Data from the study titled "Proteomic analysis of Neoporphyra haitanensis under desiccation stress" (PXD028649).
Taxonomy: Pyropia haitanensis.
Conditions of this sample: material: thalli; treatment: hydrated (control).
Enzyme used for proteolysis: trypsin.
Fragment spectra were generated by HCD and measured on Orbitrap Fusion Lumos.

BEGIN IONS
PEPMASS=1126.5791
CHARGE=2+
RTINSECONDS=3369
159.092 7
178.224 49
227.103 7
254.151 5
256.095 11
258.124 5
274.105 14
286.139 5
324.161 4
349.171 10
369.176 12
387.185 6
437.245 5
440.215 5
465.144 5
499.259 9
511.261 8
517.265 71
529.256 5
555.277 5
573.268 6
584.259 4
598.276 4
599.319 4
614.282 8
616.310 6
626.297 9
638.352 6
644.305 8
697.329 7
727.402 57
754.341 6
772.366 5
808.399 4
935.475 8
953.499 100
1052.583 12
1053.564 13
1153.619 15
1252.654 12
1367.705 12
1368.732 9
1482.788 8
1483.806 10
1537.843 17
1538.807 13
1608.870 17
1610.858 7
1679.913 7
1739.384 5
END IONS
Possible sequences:
1) N[Deamidated]GTIWAAGLDVTVPEPLPASDK (firm)
Mods: deamidation on N1 | Molecular formula: C101H158N24O34 | Precursor error: +2.8 ppm | Cleavages seen: 13 of 21 | From protein: Uncharacterized protein (I4F81_002570, A0ACC3BQU1) | Stretches of unproven order: N1-T3, D10-V11, P14-E15, P16-L17, P18-A19, S20-K22
Fragment matches: 159.092 imm. W | 227.103 internal PE | 256.095 b3-H2O | 258.124 internal WA | 274.105 b3 | 286.139 internal GLD | 349.171 y3 | 369.176 b4-H2O | 387.185 b4 | 437.245 internal PEPL | 499.259 y5-H2O | 517.265 y5 | 573.268 b5 | 616.310 a6 | 626.297 b6-H2O | 644.305 b6 | 697.329 b7-H2O | 727.402 y7 | 754.341 b8-H2O | 772.366 b8 | 935.475 y9-H2O | 953.499 y9 | 1052.583 y10 | 1153.619 y11 | 1367.705 y13 | 1537.843 y15 | 1608.870 y16 | 1679.913 y17